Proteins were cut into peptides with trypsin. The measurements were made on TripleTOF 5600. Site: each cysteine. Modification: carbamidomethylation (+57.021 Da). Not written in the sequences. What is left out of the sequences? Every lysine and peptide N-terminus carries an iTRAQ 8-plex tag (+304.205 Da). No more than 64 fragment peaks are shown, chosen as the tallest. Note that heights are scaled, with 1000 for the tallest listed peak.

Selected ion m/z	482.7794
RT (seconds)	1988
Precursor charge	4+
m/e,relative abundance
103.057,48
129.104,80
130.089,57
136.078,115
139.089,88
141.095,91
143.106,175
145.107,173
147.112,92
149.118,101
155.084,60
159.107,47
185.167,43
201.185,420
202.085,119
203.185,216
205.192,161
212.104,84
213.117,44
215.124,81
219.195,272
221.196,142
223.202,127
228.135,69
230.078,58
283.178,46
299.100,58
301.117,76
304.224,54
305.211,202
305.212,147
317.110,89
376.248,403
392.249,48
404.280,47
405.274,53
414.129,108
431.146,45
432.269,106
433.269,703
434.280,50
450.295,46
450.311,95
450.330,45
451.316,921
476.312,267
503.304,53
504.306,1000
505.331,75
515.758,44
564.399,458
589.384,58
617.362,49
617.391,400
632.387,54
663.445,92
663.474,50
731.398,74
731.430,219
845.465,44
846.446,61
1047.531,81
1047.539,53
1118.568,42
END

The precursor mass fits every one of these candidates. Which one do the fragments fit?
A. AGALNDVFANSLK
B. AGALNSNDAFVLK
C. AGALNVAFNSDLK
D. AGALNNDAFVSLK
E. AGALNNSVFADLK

B
Matched fragment ions of the b and y series: 8 for A, 10 for B, 7 for C, 8 for D and 8 for E.

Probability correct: 99%
Matched peaks: y1 (451.32); y2 (564.40); y3 (663.47); b1 (376.25); b2 (433.27); b3 (504.31); b4 (617.39); b5 (731.43); b8 (1047.54); b9 (1118.57); a2 (405.27); a3 (476.31); int LN (228.14); int ND (230.08); int SND-H2O (299.10); int SND (317.11); intact tag (305.21)